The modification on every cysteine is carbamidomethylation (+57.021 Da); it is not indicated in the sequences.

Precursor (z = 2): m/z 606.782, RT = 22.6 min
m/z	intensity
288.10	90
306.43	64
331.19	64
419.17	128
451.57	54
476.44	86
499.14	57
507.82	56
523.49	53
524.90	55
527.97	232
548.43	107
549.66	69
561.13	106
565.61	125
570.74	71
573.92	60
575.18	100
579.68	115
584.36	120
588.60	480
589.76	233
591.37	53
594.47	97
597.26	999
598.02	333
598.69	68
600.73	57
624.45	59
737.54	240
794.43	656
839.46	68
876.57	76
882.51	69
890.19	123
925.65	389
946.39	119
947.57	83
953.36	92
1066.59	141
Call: SAEMGGDYAAIK
Probability correct: 0.99
Mods: none
Elemental formula: C51H81N13O19S
Intensity explained: 39%
Bond coverage: 8 of 11
Observed mass: 1211.549 Da
Residues whose order the peaks leave open: S1-A2, G6-D7, Y8-A9
Peaks accounted for: 288.10 -> b3, 331.19 -> y3, 419.17 -> b4, 476.44 -> b5, 527.97 -> y10^2, 548.43 -> y5-NH3, 565.61 -> y5, 737.54 -> y7, 794.43 -> y8, 882.51 -> b9, 925.65 -> y9, 953.36 -> b10, 1066.59 -> b11

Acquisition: Experimental condition: organism: Glycine max (soybean). Digestion enzyme: trypsin. Data acquired on LTQ Orbitrap. Fragments were measured at unit resolution, so match them within 0.5 m/z.